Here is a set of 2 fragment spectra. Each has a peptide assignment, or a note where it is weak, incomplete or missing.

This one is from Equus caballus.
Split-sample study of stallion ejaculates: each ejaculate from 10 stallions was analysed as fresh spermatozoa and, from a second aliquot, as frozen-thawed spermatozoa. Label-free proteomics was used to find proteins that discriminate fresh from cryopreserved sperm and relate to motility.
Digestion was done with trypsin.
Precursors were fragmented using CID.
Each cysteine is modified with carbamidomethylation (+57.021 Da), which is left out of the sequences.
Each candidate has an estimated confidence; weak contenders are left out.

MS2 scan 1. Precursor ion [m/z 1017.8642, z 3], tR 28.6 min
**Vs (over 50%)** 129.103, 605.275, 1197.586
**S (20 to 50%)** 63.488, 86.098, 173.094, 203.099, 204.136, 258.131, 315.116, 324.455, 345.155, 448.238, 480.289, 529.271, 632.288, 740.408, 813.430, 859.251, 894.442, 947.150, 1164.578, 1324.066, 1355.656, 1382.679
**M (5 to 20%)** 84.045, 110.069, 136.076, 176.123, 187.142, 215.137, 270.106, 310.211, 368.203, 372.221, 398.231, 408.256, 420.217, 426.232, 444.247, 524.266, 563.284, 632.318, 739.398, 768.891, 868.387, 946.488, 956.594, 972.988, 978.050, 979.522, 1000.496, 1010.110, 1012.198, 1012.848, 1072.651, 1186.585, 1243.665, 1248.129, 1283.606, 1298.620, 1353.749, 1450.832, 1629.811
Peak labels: no assignments
Possible sequences: no reliable match

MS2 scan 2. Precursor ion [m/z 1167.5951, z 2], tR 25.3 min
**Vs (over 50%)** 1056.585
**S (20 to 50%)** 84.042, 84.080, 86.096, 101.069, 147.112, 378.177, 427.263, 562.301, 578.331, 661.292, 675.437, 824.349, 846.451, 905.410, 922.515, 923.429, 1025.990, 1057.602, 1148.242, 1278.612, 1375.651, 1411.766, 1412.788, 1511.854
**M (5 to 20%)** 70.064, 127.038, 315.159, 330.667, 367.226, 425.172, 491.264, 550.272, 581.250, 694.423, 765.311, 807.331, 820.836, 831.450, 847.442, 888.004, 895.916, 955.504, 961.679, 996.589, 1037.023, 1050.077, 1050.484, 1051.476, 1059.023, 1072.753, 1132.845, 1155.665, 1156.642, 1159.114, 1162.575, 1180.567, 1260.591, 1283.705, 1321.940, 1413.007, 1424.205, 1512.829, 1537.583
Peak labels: 147.11 (y1 +K); 378.18 (y3 +AC); 491.26 (y4 +L); 562.30 (y5 +A); 846.45 (y9); 1056.59 (y11 +PL); 1155.67 (y12 +V); 578.33 (y12++); 1283.71 (y13 +Q); 1411.77 (y15 +GA); 955.50 (y21++); 1037.02 (y22++ +Y); 824.35 (b8); 923.43 (b9 +V); 1051.48 (b11 +GA); 1278.61 (b13 +QV); 1375.65 (b14 +P); 807.33 (b8-NH3); 905.41 (b9-H2O); 1260.59 (b13-H2O); 70.06 (imm. P); 84.08 (imm. K-NH3); 86.10 (imm. L/I); 101.07 (imm. Q)
Possible sequences:
1. NFYGGN[+0.9840]GIVGAQVPLGAGVALACK: probable
Matched intensity: 51%; Backbone bonds with an ion: 13 of 23; Source protein: Pyruvate dehydrogenase E1 component subunit alpha (PDHA2, A0A5F5PZG6)